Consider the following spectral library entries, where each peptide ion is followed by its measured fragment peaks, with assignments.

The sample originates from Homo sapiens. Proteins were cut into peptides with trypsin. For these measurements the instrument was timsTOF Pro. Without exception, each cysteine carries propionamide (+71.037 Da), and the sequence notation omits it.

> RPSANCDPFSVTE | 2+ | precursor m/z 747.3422
249.109	34	y2
262.087	11	internal CD-CO
288.155	4	internal SVT
290.081	9	internal CD
294.198	4	?
314.099	9	?
314.152	9	?
329.147	7	?
330.167	12	y3-H2O
332.164	7	?
350.659	7	b6++
408.178	15	b7++
412.233	5	b4
413.228	11	?
417.203	12	y4-H2O
419.128	5	?
435.208	6	y4
436.153	4	?
446.136	5	?
448.239	8	?
456.702	23	b8++
457.211	15	?
466.244	5	?
487.306	7	?
497.230	4	?
504.213	7	?
512.751	4	?
516.243	8	?
516.256	4	?
516.745	10	?
519.198	4	?
526.275	12	b5
530.239	5	b9++
532.285	4	?
547.181	6	?
551.749	6	?
556.188	4	?
556.733	6	?
564.750	56	b10-H2O++
566.317	4	?
572.203	4	?
573.756	17	b10++
574.252	26	?
577.225	5	?
591.778	4	?
602.413	4	?
605.277	6	?
605.779	6	?
606.272	5	?
611.269	4	?
614.279	24	b11-H2O++
614.783	30	b11-NH3++
615.766	4	?
623.287	11	b11++
634.321	8	?
644.307	4	?
659.252	7	?
662.319	4	?
664.810	6	b12-H2O++
671.421	4	?
672.328	7	a6
673.807	22	b12++
674.312	24	b12++ iso1
679.329	32	y6
686.833	4	?
700.317	15	b6
717.805	4	?
720.287	5	?
723.127	5	?
723.831	4	?
729.323	4	?
738.330	32	precursor-H2O++
738.817	4	precursor-NH3++
743.666	4	?
744.121	4	?
749.330	7	?
749.369	9	?
751.371	7	?
771.488	7	?
797.334	6	b7-H2O
799.322	4	?
815.344	100	b7
818.347	7	?
847.465	4	?
865.425	4	?
877.393	24	?
912.404	6	b8
913.411	7	b8 iso1
948.440	16	?
978.499	12	?
1051.449	6	?
1059.467	37	b9
1060.600	4	?
1076.497	20	?
1128.490	40	b10-H2O
1146.495	23	b10
1205.545	8	?
1217.570	14	a11
1245.570	36	b11
1246.562	41	?
Certainty: 99%

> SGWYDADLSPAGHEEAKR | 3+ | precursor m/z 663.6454
279.098	5	internal YD
298.139	4	internal DLS-H2O
302.103	8	?
303.145	3	a3
316.152	3	internal DLS
322.162	7	?
331.142	25	b3
374.256	3	y3
375.120	3	?
383.204	4	?
385.208	3	y6++
387.194	3	?
402.248	4	?
414.218	3	?
446.170	3	?
448.149	7	?
450.165	4	?
465.158	3	internal YDAD
465.180	4	internal WYD
466.175	3	?
466.206	5	?
497.758	23	y9++
502.215	4	?
507.170	3	?
525.778	4	?
529.770	4	?
541.274	29	y10++
550.254	5	?
575.291	3	?
579.247	3	?
586.223	3	?
588.811	5	y11-H2O++
594.799	3	?
596.277	4	?
596.652	3	?
597.815	21	y11++
597.839	3	?
609.229	12	b5
609.956	3	?
610.285	11	?
614.955	3	?
615.624	6	y16+++
616.285	3	?
617.339	3	?
625.324	4	?
626.480	3	?
629.289	3	?
631.301	3	?
631.315	3	?
632.336	17	y5
633.328	4	?
634.211	4	?
638.308	6	?
639.303	3	?
640.291	5	?
640.585	3	?
647.265	3	?
648.126	3	?
648.322	3	?
649.286	3	?
655.328	32	y12++
655.684	3	?
658.311	4	?
659.284	4	?
665.276	7	?
665.331	3	?
679.354	3	?
680.272	4	b6
681.842	5	y13-H2O++
690.338	3	?
690.848	40	y13++
691.349	44	y13++ iso1
695.839	3	?
711.409	3	?
712.398	3	?
718.355	4	?
720.376	4	?
732.363	3	?
739.347	4	y14-H2O++
739.858	8	y14-NH3++
748.360	79	y14++
769.398	8	y6
780.422	5	?
790.413	3	?
820.873	3	y15-H2O++
821.383	6	y15-NH3++
826.416	15	y7
829.891	100	y15++
865.456	5	?
879.447	4	y8-H2O
879.960	5	?
897.448	10	y8
908.429	3	?
921.420	3	?
922.921	4	y16++
923.432	5	?
924.453	4	?
994.505	49	y9
1014.996	3	?
1081.534	17	y10
Certainty: 99%